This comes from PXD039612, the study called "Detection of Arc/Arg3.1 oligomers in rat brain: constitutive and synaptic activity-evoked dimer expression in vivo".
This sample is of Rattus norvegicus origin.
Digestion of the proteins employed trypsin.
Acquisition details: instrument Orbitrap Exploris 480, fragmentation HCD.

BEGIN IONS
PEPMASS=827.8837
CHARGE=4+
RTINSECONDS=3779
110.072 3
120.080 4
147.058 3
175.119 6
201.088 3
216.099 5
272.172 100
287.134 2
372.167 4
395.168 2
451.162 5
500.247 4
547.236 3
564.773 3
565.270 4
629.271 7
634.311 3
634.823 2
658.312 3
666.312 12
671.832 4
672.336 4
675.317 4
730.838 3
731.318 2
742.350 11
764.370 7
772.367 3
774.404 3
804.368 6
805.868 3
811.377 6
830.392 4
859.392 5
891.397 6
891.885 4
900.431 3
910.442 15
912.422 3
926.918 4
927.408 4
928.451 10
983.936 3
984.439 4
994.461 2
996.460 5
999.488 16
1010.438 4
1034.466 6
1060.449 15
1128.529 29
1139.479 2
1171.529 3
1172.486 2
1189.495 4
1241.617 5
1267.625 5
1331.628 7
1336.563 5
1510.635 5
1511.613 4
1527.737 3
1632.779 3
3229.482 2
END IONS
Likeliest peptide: AYHEQLTVAEITNAC(cam)FEPANQM(ox)VKC(cam)DPR, probability 0.90
Molecular formula: C140H218N40O47S3 | Monoisotopic mass: 3307.5060 Da | Bonds covered: 11 of 27 | Source protein: Tubulin alpha-1C chain (Tuba1c, Q6AYZ1) | Observed mass: 3307.506 Da | Order taken from the database: A1-H3, E4-Q5, T7-C15, P18-M22, C25-D26
Identified fragments:
y1: 175.119
y2: 272.172
y4: 547.236
y5: 675.317
y6: 774.404
y11: 1331.628
y11++: 666.312
y12++: 730.838
y13++: 804.368
b3: 372.167
b5: 629.271
b6: 742.350
y11-CH4SO: 1267.625
y11-CH4SO++: 634.311
y13-CH4SO++: 772.367
b9-NH3: 996.460
b26-NH3++: 1510.635
int(AE): 201.088
int(TN): 216.099
int(TNA): 287.134
int(HEQ): 395.168
imm(H): 110.072
imm(F): 120.080